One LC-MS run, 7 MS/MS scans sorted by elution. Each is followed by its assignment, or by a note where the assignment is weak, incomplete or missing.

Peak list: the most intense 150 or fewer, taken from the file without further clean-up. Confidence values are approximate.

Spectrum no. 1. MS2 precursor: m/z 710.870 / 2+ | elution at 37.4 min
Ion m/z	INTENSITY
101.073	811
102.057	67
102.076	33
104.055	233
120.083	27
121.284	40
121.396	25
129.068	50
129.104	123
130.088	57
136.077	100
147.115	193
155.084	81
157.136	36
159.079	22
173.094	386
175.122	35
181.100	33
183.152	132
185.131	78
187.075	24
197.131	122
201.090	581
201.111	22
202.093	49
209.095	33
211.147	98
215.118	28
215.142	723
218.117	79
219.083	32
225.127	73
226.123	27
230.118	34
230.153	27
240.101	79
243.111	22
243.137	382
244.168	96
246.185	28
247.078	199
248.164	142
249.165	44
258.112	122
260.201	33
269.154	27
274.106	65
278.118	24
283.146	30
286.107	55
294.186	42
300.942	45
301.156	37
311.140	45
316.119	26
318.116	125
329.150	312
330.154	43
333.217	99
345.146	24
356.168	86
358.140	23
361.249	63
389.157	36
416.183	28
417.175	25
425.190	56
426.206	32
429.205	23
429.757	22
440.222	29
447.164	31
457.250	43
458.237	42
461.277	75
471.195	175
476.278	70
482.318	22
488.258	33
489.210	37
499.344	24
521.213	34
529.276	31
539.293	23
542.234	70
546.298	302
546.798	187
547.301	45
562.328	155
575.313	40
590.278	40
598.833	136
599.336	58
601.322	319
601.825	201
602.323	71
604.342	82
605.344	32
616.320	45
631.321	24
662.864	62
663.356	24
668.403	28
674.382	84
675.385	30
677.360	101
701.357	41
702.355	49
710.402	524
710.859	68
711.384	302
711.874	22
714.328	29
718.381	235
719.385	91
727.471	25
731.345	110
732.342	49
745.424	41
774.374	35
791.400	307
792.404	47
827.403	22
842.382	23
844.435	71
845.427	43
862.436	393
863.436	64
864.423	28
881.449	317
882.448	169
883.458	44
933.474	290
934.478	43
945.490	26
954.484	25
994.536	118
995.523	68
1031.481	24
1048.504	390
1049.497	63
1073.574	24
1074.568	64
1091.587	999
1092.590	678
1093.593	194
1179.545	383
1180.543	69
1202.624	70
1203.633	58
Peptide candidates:
  AEQPLYNQDITK with an M+1 precursor 99%
Matched peaks:
101.073  imm Q
102.057  imm E
102.076  imm Q M+1
129.104  y_1-18
130.088  y_1-17
136.077  imm Y
147.115  y_1
173.094  a_2
201.090  b_2
202.093  b_2 M+1
230.153  y_2-18
248.164  y_2
249.165  y_2 M+1
301.156  a_3
311.140  b_3-18
329.150  b_3
330.154  b_3 M+1
358.140  NQD internal
361.249  y_3
426.206  b_4
476.278  y_4
488.258  PLYN internal
539.293  b_5
546.298  y_9^2+
546.798  y_9^2+ M+1
547.301  y_9^2+ M+2
601.322  y_10-18^2+
601.825  y_10-18^2+ M+1
602.323  y_10-18^2+ M+2
604.342  y_5
605.344  y_5 M+1
616.320  PLYNQ internal
701.357  precursor-18^2+
702.355  b_6
718.381  y_6
719.385  y_6 M+1
731.345  PLYNQD internal
864.423  y_7-17
881.449  y_7
882.448  y_7 M+1
883.458  y_7 M+2
994.536  y_8
1073.574  y_9-18
1074.568  y_9-17
1091.587  y_9
1092.590  y_9 M+1
1093.593  y_9 M+2
1202.624  y_10-17
1203.633  y_10-17 M+1

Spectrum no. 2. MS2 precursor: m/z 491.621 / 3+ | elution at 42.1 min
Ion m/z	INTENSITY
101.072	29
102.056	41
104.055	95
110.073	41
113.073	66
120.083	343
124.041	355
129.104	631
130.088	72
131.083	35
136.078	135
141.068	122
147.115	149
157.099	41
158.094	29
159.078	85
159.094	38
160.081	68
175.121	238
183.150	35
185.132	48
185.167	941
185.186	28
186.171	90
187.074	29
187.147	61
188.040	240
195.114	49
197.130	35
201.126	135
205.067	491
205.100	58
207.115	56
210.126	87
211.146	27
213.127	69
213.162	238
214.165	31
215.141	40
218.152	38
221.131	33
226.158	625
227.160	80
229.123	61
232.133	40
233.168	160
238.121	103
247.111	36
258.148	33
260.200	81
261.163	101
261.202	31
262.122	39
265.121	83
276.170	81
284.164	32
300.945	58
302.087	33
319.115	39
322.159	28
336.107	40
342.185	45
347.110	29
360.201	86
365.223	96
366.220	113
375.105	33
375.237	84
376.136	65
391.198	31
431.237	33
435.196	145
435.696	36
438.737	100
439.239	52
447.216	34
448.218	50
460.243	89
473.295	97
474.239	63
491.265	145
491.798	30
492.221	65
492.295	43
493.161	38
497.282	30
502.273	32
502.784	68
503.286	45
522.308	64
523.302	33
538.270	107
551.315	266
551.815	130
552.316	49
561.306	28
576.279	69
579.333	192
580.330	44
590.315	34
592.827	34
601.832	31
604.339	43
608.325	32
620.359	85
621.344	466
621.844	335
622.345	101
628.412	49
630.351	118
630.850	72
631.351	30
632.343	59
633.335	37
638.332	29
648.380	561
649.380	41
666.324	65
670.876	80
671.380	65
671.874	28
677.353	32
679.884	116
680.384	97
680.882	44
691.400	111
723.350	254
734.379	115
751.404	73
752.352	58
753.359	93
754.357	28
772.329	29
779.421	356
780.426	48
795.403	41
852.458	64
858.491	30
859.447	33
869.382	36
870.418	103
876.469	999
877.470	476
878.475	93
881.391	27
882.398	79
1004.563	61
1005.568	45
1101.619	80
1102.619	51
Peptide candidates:
  IVGTPKPLQFTDR with an M+1 precursor 99%
Matched peaks:
101.072  imm Q
120.083  imm F
158.094  y_1-17
175.121  y_1
185.167  a_2
186.171  a_2 M+1
213.162  b_2
214.165  b_2 M+1
258.148  VGT internal
391.198  y_3
438.737  y_7^2+
439.239  y_7^2+ M+1
502.784  y_8^2+
503.286  y_8^2+ M+1
538.270  y_4
551.315  y_9^2+
551.815  y_9^2+ M+1
552.316  y_9^2+ M+2
592.827  y_10-18^2+
601.832  y_10^2+
621.344  y_11-18^2+
621.844  y_11-18^2+ M+1
622.345  y_11-18^2+ M+2
630.351  y_11^2+
630.850  y_11^2+ M+1
631.351  y_11^2+ M+2
666.324  y_5
670.876  y_12-18^2+
671.380  y_12-18^2+ M+1
679.884  y_12^2+
680.384  y_12^2+ M+1
680.882  y_12^2+ M+2
779.421  y_6
780.426  y_6 M+1
859.447  y_7-17
876.469  y_7
877.470  y_7 M+1
878.475  y_7 M+2
1004.563  y_8
1005.568  y_8 M+1
1101.619  y_9
1102.619  y_9 M+1

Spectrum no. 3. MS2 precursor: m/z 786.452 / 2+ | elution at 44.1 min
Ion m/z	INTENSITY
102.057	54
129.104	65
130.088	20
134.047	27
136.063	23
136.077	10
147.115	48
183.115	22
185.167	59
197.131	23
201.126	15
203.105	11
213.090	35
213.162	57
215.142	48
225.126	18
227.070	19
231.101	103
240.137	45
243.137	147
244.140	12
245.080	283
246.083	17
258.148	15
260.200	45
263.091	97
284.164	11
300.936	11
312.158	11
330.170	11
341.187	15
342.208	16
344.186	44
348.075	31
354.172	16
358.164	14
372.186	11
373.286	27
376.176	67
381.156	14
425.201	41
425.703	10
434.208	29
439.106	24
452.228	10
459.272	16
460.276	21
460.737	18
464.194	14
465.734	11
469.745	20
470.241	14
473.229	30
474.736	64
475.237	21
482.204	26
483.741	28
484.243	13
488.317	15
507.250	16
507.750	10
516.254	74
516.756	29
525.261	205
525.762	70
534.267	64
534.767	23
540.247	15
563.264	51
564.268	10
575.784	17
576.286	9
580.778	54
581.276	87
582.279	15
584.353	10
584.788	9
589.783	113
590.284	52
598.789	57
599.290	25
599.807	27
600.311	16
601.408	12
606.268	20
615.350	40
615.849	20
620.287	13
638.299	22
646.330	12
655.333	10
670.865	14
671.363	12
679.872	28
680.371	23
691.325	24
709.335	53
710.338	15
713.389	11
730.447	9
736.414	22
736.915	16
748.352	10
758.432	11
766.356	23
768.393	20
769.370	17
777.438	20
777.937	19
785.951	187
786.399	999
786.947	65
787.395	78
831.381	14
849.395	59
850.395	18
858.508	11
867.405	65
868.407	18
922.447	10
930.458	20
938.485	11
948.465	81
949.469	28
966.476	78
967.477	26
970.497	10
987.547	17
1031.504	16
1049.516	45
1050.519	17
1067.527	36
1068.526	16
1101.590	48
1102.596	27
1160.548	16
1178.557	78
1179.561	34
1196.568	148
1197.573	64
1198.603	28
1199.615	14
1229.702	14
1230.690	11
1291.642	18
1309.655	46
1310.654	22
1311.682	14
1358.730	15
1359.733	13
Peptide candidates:
  VLEKNEQELDILK with an M+1 precursor 90%
Matched peaks:
102.057  imm E
129.104  y_1-18
130.088  y_1-17
147.115  y_1
185.167  a_2
213.162  b_2
260.200  y_2
342.208  b_3
373.286  y_3
488.317  y_4
584.353  b_5
599.807  b_10^2+
600.311  b_10^2+ M+1
601.408  y_5
615.350  y_10^2+
615.849  y_10^2+ M+1
670.865  y_11-18^2+
671.363  y_11-18^2+ M+1
679.872  y_11^2+
680.371  y_11^2+ M+1
713.389  b_6
730.447  y_6
736.414  y_12^2+
736.915  y_12^2+ M+1
777.438  precursor-17^2+
777.937  precursor-17^2+ M+1
785.951  precursor^2+
858.508  y_7
970.497  b_8
987.547  y_8
1101.590  y_9
1102.596  y_9 M+1
1198.603  b_10
1199.615  b_10 M+1
1229.702  y_10
1311.682  b_11
1358.730  y_11
1359.733  y_11 M+1

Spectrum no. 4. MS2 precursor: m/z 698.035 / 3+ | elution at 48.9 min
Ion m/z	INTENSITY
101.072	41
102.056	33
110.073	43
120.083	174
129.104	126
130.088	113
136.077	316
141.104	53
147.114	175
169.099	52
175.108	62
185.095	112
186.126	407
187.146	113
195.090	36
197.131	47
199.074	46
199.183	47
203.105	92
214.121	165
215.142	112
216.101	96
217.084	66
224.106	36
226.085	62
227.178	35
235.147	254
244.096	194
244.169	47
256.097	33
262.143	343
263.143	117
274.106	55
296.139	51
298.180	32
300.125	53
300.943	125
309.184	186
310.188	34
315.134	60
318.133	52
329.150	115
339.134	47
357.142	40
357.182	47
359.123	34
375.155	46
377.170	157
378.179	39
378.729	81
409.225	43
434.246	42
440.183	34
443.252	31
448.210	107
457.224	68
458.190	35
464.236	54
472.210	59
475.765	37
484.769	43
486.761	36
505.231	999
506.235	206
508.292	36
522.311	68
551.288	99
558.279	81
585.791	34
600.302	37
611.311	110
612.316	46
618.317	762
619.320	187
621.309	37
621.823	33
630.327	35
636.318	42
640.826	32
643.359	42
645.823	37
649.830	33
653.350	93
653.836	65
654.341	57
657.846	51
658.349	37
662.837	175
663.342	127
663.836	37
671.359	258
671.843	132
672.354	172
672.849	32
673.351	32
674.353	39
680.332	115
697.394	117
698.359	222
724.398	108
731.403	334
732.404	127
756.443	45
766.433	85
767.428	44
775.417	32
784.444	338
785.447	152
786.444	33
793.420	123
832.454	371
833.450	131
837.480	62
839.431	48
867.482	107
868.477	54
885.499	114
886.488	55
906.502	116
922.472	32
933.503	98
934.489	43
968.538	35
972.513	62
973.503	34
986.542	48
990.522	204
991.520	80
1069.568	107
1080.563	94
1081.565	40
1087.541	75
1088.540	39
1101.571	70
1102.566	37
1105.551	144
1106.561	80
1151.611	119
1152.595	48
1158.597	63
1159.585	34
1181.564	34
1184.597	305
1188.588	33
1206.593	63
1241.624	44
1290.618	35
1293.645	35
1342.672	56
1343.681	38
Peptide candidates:
  YVGHTLITTDGTTLLGADDK with an M+1 precursor 99%
Matched peaks:
110.073  imm H
129.104  y_1-18
130.088  y_1-17
136.077  imm Y
147.114  y_1
175.108  TT-28 internal
185.095  TT-18 internal
187.146  TL-28 internal
195.090  GH internal
197.131  TL-18 internal
199.074  TD-18 internal
199.183  LI-28 internal
203.105  TT internal
215.142  TL internal
217.084  TD internal
227.178  LI internal
235.147  a_2
244.096  GAD internal
256.097  TDG-18 internal
262.143  y_2
263.143  b_2
274.106  TDG internal
296.139  GHT internal
300.125  TTD-18 internal
318.133  TTD internal
357.182  LGAD internal
359.123  GADD internal
375.155  TTDG internal
377.170  y_3
409.225  GHTL internal
434.246  b_8-18^2+
443.252  b_8^2+
448.210  y_4
457.224  b_4
484.769  b_9-18^2+
486.761  y_10-18^2+
505.231  y_5
506.235  y_5 M+1
551.288  b_10^2+
558.279  b_5
600.302  y_6-18
618.317  y_6
619.320  y_6 M+1
630.327  b_12^2+
653.350  b_6-18
671.359  b_6
671.843  b_13-18^2+
731.403  y_7
732.404  y_7 M+1
766.433  b_7-18
784.444  b_7
785.447  b_7 M+1
786.444  b_7 M+2
832.454  y_8
833.450  y_8 M+1
867.482  b_8-18
868.477  b_8-18 M+1
885.499  b_8
933.503  y_9
968.538  b_9-18
972.513  y_10-18
973.503  y_10-17
986.542  b_9
990.522  y_10
991.520  y_10 M+1
1087.541  y_11-18
1088.540  y_11-18 M+1
1101.571  b_10
1102.566  b_10 M+1
1105.551  y_11
1106.561  y_11 M+1
1158.597  b_11
1188.588  y_12-18
1206.593  y_12
1241.624  b_12-18
1290.618  y_13-17
1342.672  b_13-18
1343.681  b_13-18 M+1

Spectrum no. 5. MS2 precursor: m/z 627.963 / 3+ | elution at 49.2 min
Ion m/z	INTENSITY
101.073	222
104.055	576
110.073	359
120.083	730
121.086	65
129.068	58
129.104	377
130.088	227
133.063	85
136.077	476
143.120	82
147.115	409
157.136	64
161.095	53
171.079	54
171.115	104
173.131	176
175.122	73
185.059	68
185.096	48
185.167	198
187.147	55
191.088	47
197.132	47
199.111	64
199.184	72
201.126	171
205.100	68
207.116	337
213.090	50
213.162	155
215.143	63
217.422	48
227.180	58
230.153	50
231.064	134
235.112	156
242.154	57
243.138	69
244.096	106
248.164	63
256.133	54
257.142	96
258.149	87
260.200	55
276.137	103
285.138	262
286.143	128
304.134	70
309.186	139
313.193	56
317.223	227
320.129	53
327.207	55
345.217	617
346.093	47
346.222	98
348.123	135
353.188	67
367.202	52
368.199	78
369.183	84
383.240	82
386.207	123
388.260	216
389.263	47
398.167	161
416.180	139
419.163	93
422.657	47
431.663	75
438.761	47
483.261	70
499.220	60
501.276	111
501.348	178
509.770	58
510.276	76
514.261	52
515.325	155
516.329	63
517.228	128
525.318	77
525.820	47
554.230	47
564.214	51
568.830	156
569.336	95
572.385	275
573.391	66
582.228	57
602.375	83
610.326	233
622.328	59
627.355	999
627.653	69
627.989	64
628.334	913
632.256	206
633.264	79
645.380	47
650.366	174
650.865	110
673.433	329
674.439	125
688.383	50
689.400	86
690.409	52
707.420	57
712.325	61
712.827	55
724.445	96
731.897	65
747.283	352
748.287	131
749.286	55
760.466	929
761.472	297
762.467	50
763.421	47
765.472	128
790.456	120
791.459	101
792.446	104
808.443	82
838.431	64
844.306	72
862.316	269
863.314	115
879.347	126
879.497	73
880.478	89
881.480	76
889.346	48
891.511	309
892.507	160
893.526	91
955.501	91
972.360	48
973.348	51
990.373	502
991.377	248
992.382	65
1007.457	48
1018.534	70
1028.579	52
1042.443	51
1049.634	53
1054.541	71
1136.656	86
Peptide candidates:
  HFMTDDDQMSTALAGIK with an M+1 precursor 99%
Matched peaks:
101.073  imm Q
104.055  imm M
110.073  imm H
120.083  imm F
121.086  imm F M+1
129.068  AG internal
129.104  y_1-18
130.088  y_1-17
143.120  GI-28 internal
147.115  y_1
171.115  GI internal
231.064  DD internal
242.154  LAG internal
244.096  DQ internal
257.142  a_2
260.200  y_2
285.138  b_2
313.193  ALAG internal
317.223  y_3
320.129  MST internal
346.093  DDD internal
388.260  y_4
389.263  y_4 M+1
398.167  b_3-18
416.180  b_3
422.657  b_7-18^2+
431.663  b_7^2+
499.220  b_4-18
501.348  y_5
517.228  b_4
572.385  y_6
573.391  y_6 M+1
632.256  b_5
633.264  b_5 M+1
673.433  y_7
674.439  y_7 M+1
747.283  b_6
748.287  b_6 M+1
749.286  b_6 M+2
760.466  y_8
761.472  y_8 M+1
844.306  b_7-18
862.316  b_7
863.314  b_7 M+1
891.511  y_9
892.507  y_9 M+1
972.360  b_8-18
973.348  b_8-17
990.373  b_8
991.377  b_8 M+1
992.382  b_8 M+2

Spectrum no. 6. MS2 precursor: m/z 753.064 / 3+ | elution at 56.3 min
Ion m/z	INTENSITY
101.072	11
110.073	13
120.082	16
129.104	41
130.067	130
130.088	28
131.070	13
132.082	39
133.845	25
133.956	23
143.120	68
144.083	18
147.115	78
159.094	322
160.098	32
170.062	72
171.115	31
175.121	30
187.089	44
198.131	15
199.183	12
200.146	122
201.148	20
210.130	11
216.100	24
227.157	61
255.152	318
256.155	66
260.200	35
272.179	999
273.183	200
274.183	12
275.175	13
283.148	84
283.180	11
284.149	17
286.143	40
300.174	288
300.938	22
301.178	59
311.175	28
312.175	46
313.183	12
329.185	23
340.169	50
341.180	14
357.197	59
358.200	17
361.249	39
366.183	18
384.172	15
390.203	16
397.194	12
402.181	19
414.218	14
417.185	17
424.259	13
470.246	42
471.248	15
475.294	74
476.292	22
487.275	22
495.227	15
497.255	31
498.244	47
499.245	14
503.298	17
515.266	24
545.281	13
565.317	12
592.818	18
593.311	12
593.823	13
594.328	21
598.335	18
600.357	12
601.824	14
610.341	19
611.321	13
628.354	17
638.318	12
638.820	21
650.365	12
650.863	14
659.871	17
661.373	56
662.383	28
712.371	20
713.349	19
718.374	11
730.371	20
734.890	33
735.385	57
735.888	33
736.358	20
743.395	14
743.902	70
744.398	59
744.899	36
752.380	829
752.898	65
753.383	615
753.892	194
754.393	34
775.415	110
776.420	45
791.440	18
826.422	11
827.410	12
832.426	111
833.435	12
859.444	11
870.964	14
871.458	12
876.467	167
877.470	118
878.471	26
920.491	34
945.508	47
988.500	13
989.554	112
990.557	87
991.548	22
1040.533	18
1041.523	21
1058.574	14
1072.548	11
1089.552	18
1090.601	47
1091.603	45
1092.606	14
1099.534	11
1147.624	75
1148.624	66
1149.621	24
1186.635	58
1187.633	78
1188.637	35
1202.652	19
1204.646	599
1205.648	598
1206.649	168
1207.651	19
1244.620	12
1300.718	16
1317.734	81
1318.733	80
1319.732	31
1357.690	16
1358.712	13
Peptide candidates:
  AVDMVAAQLLQQGADLNHYAK with an M+1 precursor 80%
  none of these 20%
Matched peaks:
101.072  imm Q
110.073  imm H
129.104  y_1-18
130.088  y_1-17
143.120  a_2
147.115  y_1
171.115  b_2
286.143  b_3
417.185  b_4
498.244  b_5-18
499.245  b_5-18 M+1
870.964  y_16^2+
871.458  y_16^2+ M+1
920.491  y_17^2+
988.500  y_9
1099.534  y_10-17
1244.620  y_11
1357.690  y_12

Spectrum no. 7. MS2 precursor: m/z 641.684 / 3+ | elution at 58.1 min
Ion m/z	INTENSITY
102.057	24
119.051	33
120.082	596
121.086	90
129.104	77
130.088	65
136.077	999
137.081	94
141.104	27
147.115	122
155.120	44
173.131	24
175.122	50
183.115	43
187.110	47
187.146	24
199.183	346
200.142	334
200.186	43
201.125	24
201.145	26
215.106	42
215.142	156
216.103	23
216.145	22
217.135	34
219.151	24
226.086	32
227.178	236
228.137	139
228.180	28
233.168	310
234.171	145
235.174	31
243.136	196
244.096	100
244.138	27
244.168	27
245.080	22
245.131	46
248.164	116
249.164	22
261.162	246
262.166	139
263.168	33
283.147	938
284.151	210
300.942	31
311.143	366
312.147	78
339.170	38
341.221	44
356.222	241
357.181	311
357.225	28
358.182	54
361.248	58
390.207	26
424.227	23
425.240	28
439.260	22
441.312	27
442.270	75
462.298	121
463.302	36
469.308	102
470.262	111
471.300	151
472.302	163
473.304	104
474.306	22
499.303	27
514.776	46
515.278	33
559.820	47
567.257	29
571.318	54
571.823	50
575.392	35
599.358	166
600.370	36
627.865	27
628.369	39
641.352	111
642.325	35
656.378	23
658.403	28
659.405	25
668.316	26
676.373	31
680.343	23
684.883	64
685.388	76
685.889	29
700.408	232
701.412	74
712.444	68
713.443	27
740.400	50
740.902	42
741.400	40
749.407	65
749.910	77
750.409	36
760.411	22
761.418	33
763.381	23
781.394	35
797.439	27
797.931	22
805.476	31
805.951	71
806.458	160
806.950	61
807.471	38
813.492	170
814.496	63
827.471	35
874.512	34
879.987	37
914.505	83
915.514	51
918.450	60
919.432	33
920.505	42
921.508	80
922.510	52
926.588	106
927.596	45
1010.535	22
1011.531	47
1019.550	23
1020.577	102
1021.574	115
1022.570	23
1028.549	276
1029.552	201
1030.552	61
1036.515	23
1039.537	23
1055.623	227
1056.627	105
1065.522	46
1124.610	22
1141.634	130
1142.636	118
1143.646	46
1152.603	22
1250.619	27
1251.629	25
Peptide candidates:
  YFLENLINSDHITLTK with an M+2 precursor 99%
Matched peaks:
102.057  imm E
120.082  imm F
121.086  imm F M+1
129.104  y_1-18
130.088  y_1-17
136.077  imm Y
137.081  imm Y M+1
147.115  y_1
187.146  IT-28 internal
199.183  LI-28 internal
200.142  NL-28 internal
200.186  LI-28 internal M+1
201.145  NL-28 internal M+1
215.142  IT internal
216.145  IT internal M+1
226.086  EN-18 internal
227.178  LI internal
228.137  NL internal
228.180  LI internal M+1
233.168  FL-28 internal
243.136  LE internal
244.096  EN internal
244.138  LE internal M+1
248.164  y_2
261.162  FL internal
283.147  a_2
284.151  a_2 M+1
311.143  b_2
312.147  b_2 M+1
339.170  LEN-18 internal
341.221  NLI internal
357.181  LEN internal
358.182  LEN internal M+1
361.248  y_3
390.207  FLE internal
424.227  b_3
462.298  y_4
463.302  y_4 M+1
514.776  y_9^2+
515.278  y_9^2+ M+1
571.318  y_10^2+
571.823  y_10^2+ M+1
627.865  y_11^2+
628.369  y_11^2+ M+1
676.373  y_12-17^2+
684.883  y_12^2+
685.388  y_12^2+ M+1
685.889  y_12^2+ M+2
712.444  y_6
713.443  y_6 M+1
740.400  y_13-18^2+
740.902  y_13-18^2+ M+1
741.400  y_13-18^2+ M+2
749.407  y_13^2+
749.910  y_13^2+ M+1
750.409  y_13^2+ M+2
763.381  b_6-17
797.439  y_14-17^2+
805.951  y_14^2+
806.458  y_14^2+ M+1
827.471  y_7
914.505  y_8
915.514  y_8 M+1
1010.535  y_9-18
1011.531  y_9-17
1028.549  y_9
1029.552  y_9 M+1
1030.552  y_9 M+2
1124.610  y_10-17
1141.634  y_10
1142.636  y_10 M+1
1143.646  y_10 M+2

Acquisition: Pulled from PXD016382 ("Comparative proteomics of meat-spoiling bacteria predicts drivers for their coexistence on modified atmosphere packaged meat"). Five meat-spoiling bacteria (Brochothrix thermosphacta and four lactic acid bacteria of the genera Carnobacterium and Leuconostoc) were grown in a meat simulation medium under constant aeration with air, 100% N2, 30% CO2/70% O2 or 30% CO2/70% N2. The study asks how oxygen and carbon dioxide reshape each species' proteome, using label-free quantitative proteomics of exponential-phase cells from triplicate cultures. The sample: material: bacterial cells; medium: meat simulation medium; time: exponential growth phase. Digestion: trypsin. MS/MS on Q Exactive HF-X, fragmentation by HCD.